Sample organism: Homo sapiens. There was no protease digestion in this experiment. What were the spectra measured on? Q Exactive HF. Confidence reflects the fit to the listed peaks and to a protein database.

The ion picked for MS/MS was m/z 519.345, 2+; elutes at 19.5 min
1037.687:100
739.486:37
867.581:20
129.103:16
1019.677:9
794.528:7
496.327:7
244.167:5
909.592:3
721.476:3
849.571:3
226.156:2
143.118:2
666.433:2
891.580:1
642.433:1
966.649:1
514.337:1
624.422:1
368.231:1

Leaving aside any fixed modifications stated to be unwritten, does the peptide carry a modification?
No, nothing to report.

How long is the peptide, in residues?
Length: 10 residues.

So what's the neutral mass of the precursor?
By the relation M = (m/z − 1.00728) × 2, M is 1036.675 Da.

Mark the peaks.
129.103 y1-H2O, 143.118 a2, 226.156 y2-H2O, 244.167 y2, 368.231 internal-PKAA, 496.327 internal-PKAAK, 514.337 y5, 642.433 y6, 666.433 b7, 739.486 y7, 794.528 b8, 867.581 y8, 891.580 b9, 966.649 y9, 1037.687 p

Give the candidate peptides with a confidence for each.
  AVKPKAAKPK - almost certain, 99%

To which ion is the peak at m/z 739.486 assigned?
Peak at m/z 739.486, assigned y7: the last 7 residues (PKAAKPK), charge 1+.

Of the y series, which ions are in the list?
y2, y5, y6, y7, y8 and y9.

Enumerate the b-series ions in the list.
b7, b8 and b9.

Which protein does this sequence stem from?
Histone H1.4 (H1-4, P10412), residues 193 to 202; it is shared, with other genes numbering 2.